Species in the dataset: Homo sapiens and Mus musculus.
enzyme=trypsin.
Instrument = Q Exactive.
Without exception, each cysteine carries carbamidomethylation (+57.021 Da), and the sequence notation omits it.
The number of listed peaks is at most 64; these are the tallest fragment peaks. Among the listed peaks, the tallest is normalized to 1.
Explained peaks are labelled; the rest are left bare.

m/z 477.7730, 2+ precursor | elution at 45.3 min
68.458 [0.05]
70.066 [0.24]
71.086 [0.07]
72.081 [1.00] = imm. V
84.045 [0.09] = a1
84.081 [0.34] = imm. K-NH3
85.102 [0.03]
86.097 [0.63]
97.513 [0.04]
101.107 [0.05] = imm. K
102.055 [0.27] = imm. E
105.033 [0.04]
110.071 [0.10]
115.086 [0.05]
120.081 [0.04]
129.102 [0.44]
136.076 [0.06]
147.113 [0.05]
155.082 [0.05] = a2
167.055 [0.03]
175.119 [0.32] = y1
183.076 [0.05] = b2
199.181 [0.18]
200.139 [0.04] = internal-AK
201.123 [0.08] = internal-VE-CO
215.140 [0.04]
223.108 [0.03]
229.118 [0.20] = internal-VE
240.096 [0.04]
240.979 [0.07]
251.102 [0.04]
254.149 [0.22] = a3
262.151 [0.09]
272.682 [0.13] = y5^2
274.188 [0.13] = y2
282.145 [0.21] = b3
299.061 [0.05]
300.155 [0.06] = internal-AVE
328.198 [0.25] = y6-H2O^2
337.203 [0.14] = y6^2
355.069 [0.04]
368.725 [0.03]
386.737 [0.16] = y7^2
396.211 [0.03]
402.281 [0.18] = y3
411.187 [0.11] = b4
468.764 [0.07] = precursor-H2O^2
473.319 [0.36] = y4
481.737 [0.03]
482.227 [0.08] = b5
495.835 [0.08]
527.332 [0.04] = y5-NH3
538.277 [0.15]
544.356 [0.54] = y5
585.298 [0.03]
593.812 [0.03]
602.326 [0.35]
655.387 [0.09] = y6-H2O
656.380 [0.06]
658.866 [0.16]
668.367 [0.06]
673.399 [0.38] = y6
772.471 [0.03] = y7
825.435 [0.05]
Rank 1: [-17.0265]-QAVEAAKVR
Est. probability: 99%
Modified residues: cyclisation to pyroglutamate on the N-terminus
Intensity explained: 62%
Bonds covered: 7 of 8
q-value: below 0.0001
Protein match: Small ribosomal subunit protein mS22 (MRPS22, P82650)
Protein's organism: Homo sapiens